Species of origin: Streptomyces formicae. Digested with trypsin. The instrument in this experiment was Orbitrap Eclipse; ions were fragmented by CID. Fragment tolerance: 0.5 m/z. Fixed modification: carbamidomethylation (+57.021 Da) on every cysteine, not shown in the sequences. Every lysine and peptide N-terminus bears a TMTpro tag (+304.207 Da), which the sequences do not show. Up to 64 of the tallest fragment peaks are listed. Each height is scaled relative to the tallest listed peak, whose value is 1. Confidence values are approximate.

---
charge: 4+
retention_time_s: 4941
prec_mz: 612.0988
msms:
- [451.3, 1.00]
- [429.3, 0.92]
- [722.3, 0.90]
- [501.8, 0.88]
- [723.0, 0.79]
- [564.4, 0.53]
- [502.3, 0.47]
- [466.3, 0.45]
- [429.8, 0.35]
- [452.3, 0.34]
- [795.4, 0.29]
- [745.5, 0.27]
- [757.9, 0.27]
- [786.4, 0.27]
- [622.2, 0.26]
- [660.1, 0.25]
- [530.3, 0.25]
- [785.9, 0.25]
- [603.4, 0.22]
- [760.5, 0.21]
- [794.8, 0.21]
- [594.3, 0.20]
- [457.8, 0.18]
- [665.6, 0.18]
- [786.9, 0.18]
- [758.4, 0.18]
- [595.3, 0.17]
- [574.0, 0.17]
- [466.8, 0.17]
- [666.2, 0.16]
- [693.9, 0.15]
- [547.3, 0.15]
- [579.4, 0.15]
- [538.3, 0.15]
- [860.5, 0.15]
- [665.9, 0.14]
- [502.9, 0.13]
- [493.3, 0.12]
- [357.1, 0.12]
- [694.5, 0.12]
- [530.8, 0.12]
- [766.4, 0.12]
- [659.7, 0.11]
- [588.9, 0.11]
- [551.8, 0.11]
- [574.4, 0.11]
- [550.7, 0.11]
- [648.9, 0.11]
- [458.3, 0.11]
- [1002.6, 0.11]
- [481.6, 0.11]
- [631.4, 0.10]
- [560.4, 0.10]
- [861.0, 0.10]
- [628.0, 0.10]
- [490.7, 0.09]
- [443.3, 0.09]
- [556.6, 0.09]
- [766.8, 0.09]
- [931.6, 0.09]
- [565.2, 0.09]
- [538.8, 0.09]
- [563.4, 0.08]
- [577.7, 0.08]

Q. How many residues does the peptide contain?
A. 19 residues.

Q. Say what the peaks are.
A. y1+ = 451.3, b2-H2O+ or y5++ = 429.3, y12++ = 722.3, y2+ = 564.4, y1+ 13C = 452.3, b5+ = 745.5, y4+ = 760.5, b14++ = 794.8, y10++ = 665.6, y11++ = 693.9, b13++ = 766.4, b7+ = 1002.6, b4+ = 631.4, b3+ = 560.4, b6+ = 931.6, y2+ 13C = 565.2

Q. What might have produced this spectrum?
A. AALANWAGGTQDAGPPVLK (99%)

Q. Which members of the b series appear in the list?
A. b3, b4, b5, b6, b7, b13 and b14.